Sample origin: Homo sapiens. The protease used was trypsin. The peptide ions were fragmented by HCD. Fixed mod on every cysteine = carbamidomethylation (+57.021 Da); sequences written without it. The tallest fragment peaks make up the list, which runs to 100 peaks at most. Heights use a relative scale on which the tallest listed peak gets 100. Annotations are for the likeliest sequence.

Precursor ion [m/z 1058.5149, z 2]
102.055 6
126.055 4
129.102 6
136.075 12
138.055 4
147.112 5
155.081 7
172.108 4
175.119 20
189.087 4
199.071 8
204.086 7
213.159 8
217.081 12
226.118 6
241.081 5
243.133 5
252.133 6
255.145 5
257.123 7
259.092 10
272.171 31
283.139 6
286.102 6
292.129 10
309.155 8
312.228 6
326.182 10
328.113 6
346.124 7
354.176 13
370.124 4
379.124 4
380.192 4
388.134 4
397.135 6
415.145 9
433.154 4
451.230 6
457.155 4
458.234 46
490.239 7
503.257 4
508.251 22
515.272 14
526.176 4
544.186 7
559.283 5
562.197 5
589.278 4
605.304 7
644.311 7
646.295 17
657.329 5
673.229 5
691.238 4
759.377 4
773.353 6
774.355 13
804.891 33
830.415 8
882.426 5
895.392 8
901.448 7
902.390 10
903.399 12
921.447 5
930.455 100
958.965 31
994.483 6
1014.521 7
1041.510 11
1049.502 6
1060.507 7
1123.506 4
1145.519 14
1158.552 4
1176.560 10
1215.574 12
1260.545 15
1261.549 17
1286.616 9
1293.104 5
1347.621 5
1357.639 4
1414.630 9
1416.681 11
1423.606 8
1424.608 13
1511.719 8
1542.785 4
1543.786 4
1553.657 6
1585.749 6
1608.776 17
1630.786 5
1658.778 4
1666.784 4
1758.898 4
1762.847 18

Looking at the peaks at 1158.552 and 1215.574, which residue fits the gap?
It works out to 57.022, which fits glycine (G) (residue mass 57.021).

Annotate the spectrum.
  930.46 y20²⁺
  458.23 y4
  804.89 y17²⁺
  958.97 y21²⁺
  508.25 b7
  175.12 y1
  1762.85 y19
  1608.78 y17
  646.30 y6
  354.18 b5
  774.36 y7
  1215.57 y12
  1041.51 b14-H2O
  326.18 a5
  1286.62 y13
  830.42 b11
  1511.72 y16
  309.16 internal GPPG
  605.30 b8
  155.08 internal GP
  490.24 b7-H2O
  257.12 b4
  901.45 b12
  994.48 y22²⁺
  1049.50 precursor-H2O²⁺
  102.06 imm. E
  252.13 internal GPP
  226.12 internal AGP
  451.23 b6
  921.45 y20-H2O²⁺
  1630.79 a20
  172.11 a3
  1658.78 b20
  589.28 y5
  1158.55 y11
  503.26 internal PPGPPG
  759.38 b10
  1357.64 y14

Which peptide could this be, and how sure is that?
GAAGPPGPPGAAGTP[+15.9949]GLQGMPGER (0.90); or GAAGPPGPPGAAGTPGLQGM[+15.9949]PGER (0.05)
These differ only in where the modification sits.

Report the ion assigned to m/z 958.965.
What appears at m/z 958.965 is y21²⁺, namely the last 21 residues (GPPGPPGAAGTPGLQGMPGER), charge 2+.

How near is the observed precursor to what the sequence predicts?
Theory gives m/z 1058.5156; the error is then -0.7 ppm.